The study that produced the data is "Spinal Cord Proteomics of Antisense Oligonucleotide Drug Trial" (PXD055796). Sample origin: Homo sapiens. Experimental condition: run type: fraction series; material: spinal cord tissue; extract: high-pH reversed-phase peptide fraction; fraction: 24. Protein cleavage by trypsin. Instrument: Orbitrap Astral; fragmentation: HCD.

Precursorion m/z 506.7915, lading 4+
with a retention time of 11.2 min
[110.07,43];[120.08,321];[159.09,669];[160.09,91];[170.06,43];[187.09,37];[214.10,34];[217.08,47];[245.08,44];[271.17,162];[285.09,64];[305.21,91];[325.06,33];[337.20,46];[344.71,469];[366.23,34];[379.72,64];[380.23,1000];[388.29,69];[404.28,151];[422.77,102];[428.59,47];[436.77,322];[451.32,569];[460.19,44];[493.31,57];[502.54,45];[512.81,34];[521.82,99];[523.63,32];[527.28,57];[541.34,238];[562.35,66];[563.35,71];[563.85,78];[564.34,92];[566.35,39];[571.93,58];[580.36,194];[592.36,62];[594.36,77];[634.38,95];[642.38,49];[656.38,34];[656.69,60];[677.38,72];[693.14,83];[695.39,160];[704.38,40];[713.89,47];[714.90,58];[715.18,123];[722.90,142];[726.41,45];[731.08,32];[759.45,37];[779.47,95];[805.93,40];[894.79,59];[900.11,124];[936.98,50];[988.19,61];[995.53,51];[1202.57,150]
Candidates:
1. [TMTpro]-VHFALLGTWDEK[TMTpro]	99%
Modified residues: a TMTpro tag on the N-terminus and a TMTpro tag on K12 | Formula: C83[13C]14H148N18[15N]4O24 | Intensity explained: 68% | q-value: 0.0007 | Species: Homo sapiens | Neutral mass: 2023.137 Da
Ion assignments:
[110.07,43] (immonium H);[120.08,321] (immonium F);[159.09,669] (immonium W);[160.09,91] (n/a);[170.06,43] (n/a);[187.09,37] (n/a);[214.10,34] (n/a);[217.08,47] (internal DE-CO);[245.08,44] (internal DE);[271.17,162] (b2++);[285.09,64] (n/a);[305.21,91] (tag ion);[325.06,33] (n/a);[337.20,46] (n/a);[344.71,469] (b3++);[366.23,34] (n/a);[379.72,64] (n/a);[380.23,1000] (b4++);[388.29,69] (n/a);[404.28,151] (b1);[422.77,102] (n/a);[428.59,47] (n/a);[436.77,322] (b5++);[451.32,569] (y1);[460.19,44] (n/a);[493.31,57] (b6++);[502.54,45] (precursor-NH3++++);[512.81,34] (b7-H2O++);[521.82,99] (b7++);[523.63,32] (n/a);[527.28,57] (n/a);[541.34,238] (b2);[562.35,66] (y2-H2O);[563.35,71] (y2-NH3);[563.85,78] (n/a);[564.34,92] (n/a);[566.35,39] (n/a);[571.93,58] (n/a);[580.36,194] (y2);[592.36,62] (n/a);[594.36,77] (n/a);[634.38,95] (n/a);[642.38,49] (n/a);[656.38,34] (b9-H2O++);[656.69,60] (n/a);[677.38,72] (y3-H2O);[693.14,83] (n/a);[695.39,160] (y3);[704.38,40] (n/a);[713.89,47] (b10-H2O++);[714.90,58] (n/a);[715.18,123] (n/a);[722.90,142] (b10++);[726.41,45] (n/a);[731.08,32] (n/a);[759.45,37] (b4);[779.47,95] (n/a);[805.93,40] (n/a);[894.79,59] (n/a);[900.11,124] (n/a);[936.98,50] (n/a);[988.19,61] (n/a);[995.53,51] (n/a);[1202.57,150] (n/a)